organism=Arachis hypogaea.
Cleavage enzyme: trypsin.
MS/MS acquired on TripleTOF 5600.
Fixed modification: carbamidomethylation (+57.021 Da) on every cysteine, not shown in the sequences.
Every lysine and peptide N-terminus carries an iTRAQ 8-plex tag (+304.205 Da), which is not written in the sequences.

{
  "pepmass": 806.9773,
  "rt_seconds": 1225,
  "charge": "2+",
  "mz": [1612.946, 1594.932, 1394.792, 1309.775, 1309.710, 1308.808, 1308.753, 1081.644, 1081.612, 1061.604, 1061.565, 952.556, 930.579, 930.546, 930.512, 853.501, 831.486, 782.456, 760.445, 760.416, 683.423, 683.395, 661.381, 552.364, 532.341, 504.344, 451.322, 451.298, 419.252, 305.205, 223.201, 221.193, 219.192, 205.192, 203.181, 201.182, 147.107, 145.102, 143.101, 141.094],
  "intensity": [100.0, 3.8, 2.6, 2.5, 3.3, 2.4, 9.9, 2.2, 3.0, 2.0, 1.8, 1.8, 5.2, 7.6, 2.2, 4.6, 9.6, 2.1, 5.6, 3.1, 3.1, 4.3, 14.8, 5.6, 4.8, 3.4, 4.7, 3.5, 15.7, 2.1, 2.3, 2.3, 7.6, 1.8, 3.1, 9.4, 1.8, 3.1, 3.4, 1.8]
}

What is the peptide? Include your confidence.
NIEVAVMTK, probability 99%

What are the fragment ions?
y1 at 451.32, y2 at 552.36, y3 at 683.40, y5 at 853.50, y7 at 1081.61, b1 at 419.25, b2 at 532.34, b3 at 661.38, b4 at 760.45, b5 at 831.49, b6 at 930.55, b7 at 1061.60, a2 at 504.34, parent at 1612.95

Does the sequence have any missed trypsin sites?
Zero missed sites.

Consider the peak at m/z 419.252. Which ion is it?
The signal at m/z 419.252 is annotated b1: the first residue (N), charge 1+.